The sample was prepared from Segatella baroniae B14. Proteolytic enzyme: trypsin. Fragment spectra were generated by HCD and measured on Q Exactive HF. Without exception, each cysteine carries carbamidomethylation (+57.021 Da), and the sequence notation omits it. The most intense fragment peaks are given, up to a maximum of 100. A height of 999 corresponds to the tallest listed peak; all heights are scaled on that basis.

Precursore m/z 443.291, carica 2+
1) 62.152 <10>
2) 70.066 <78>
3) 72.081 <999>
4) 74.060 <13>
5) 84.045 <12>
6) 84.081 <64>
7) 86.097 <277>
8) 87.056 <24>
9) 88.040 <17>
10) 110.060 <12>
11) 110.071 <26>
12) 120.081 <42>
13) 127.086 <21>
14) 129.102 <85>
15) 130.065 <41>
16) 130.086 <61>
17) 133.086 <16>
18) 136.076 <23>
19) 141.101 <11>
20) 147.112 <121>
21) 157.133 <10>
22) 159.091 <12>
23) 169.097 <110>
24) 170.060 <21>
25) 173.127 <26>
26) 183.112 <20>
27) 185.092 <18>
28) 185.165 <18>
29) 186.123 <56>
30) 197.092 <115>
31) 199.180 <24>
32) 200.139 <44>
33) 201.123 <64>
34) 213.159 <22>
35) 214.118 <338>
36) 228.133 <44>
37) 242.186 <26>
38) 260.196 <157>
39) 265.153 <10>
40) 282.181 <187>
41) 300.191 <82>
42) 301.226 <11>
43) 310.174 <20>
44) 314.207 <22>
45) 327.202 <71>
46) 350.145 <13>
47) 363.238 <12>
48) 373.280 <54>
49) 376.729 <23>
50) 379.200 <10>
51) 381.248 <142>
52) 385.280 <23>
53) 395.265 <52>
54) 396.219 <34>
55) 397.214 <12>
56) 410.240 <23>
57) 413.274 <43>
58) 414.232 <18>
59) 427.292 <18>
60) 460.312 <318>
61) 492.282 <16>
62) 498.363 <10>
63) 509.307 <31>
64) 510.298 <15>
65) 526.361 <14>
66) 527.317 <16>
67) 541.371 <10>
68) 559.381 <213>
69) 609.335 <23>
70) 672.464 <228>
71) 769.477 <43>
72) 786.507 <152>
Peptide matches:
1) VNLVSLLK (99%)
Modified residues: none
Chemical formula: C41H76N10O11
Calculated mass: 884.5695 Da
Explained intensity: 80%
Bonds covered: 7 of 7
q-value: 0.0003
Protein: Putative membrane protein (PBR_0334, D8DXY5)
Location: 233-240
Stretches of unproven order: none
Identified fragments: 147.112 y1, 260.196 y2, 373.280 y3, 460.312 y4, 559.381 y5, 672.464 y6, 786.507 y7, 214.118 b2, 327.202 b3, 129.102 y1-H2O, 130.086 y1-NH3, 242.186 y2-H2O, 541.371 y5-H2O, 769.477 y7-NH3, 197.092 b2-NH3, 310.174 b3-NH3, 186.123 a2, 173.127 int(SL-CO), 183.112 int(SL-H2O), 185.165 int(LV-CO), 200.139 int(NL-CO), 201.123 int(SL), 213.159 int(LV), 228.133 int(NL), 282.181 int(LVS-H2O), 300.191 int(LVS), 314.207 int(SLL), 413.274 int(LVSL), 414.232 int(NLVS), 72.081 Imm-V, 84.081 Imm-K-NH3, 86.097 Imm-L/I, 87.056 Imm-N